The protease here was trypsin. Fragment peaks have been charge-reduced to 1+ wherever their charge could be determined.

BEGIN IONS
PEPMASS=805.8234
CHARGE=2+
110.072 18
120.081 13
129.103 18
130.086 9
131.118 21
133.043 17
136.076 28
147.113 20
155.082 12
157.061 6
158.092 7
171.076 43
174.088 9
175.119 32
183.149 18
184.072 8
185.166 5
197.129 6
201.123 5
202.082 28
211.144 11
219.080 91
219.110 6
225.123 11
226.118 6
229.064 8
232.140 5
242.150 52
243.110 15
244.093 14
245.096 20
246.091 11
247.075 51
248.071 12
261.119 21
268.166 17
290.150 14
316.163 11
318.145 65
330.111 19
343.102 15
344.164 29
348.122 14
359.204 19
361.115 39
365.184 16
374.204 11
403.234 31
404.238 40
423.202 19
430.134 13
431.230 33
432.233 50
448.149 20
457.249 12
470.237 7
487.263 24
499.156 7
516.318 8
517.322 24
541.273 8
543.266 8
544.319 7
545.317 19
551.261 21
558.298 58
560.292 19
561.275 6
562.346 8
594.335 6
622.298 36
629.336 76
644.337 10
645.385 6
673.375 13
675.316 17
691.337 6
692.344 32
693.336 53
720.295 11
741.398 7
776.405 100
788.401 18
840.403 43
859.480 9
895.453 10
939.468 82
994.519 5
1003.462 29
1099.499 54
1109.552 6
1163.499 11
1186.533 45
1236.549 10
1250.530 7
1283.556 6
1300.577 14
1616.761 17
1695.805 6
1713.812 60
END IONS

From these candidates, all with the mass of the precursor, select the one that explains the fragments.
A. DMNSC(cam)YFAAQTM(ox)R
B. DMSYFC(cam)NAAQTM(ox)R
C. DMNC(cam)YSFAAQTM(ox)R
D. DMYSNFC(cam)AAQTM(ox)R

The answer is A. b and y ions matched in the spectrum: 12 for A, 6 for B, 9 for C and 6 for D.

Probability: 99%
Identified fragments: 120.081 is Imm-F | 133.043 is Imm-C(cam) | 136.076 is Imm-Y | 158.092 is y1-NH3+ | 175.119 is y1+ | 219.080 is a2+ | 229.064 is b2-H2O+ | 247.075 is b2+ | 290.150 is int(FAA) | 359.204 is y3-CH4SO+ | 361.115 is b3+ | 423.202 is y3+ | 448.149 is b4+ | 487.263 is y4-CH4SO+ | 551.261 is y4+ | 558.298 is y5-CH4SO+ | 622.298 is y5+ | 629.336 is y6-CH4SO+ | 693.336 is y6+ | 776.405 is y7-CH4SO+ | 840.403 is y7+ | 939.468 is y8-CH4SO+ | 1003.462 is y8+ | 1099.499 is y9-CH4SO+ | 1163.499 is y9+ | 1186.533 is y10-CH4SO+ | 1250.530 is y10+ | 1300.577 is y11-CH4SO+